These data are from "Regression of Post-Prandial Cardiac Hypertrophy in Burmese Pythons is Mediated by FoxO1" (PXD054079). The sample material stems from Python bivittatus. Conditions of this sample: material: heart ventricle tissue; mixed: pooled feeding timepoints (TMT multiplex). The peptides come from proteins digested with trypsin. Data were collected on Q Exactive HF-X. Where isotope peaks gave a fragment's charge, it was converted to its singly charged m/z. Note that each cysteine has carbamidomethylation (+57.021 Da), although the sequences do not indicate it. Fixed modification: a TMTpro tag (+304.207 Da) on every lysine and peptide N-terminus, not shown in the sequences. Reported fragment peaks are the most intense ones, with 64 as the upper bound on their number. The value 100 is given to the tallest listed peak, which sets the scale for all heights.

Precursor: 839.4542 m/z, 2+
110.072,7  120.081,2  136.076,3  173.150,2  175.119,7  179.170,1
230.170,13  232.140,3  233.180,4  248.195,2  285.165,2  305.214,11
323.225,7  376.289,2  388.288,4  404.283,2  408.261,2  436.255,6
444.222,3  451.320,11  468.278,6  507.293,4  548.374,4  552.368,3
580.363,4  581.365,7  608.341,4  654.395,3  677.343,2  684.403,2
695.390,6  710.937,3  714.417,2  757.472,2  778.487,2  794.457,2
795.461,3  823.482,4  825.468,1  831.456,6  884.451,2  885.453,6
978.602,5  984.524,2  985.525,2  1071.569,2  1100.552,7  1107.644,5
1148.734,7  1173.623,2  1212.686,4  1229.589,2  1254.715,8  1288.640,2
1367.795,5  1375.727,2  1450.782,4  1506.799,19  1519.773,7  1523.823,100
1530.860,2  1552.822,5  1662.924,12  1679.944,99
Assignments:
mz,ion
451.320,y1 +K
580.363,y2 +E
695.390,y3 +D
794.457,y4 +V
436.255,b1 +M
507.293,b2 +A
608.341,b3 +T
884.451,b5 +FE
408.261,a1
120.081,imm(F)
305.214,tag ion
Best hit: MATFEVDEK (90%)
Elemental formula: C62[13C]14H122N12[15N]4O23S | Calculated monoisotopic mass: 1676.8941 Da | Explained intensity: 11% | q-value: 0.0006 | Precursor neutral mass: 1676.894 Da